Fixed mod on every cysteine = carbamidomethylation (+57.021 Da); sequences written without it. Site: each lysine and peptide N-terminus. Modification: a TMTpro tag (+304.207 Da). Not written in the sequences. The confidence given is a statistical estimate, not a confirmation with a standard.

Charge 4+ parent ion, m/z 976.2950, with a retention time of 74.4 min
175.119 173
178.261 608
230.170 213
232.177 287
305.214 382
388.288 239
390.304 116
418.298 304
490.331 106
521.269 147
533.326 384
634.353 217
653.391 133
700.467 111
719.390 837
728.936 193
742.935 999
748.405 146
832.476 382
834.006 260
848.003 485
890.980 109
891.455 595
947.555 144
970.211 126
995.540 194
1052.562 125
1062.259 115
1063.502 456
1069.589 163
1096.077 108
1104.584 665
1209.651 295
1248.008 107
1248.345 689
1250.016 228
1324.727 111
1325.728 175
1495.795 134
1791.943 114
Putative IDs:
* IDADIYGKPIPTTQWVKGDQELSSTAR	0.99
Protein's organism: Mus musculus; Neutral mass: 3901.151 Da
Peak assignments: y1 = 175.119, cleaved tag = 305.214, a1 = 390.304, b1 = 418.298, int(GK) = 490.331, y5 = 521.269, b2 = 533.326, y6 = 634.353, int(YGK) = 653.391, int(GKPI) = 700.467, b4 = 719.390, b8²⁺ = 742.935, y11²⁺ = 748.405, b5 = 832.476, b10²⁺ = 848.003, y13²⁺ = 890.980, y8 = 891.455, b6 = 995.540, b7 = 1052.562, y10 = 1063.502, y17-NH3²⁺ = 1096.077, y17²⁺ = 1104.584, y19²⁺ = 1209.651, y11 = 1495.795

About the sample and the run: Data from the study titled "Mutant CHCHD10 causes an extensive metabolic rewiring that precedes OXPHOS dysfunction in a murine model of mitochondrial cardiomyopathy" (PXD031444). Sampled organism(s): Mus musculus. Conditions of this sample: material: heart. Digestion protease: trypsin. Instrument used: Orbitrap Fusion Lumos. Fragmentation used: HCD.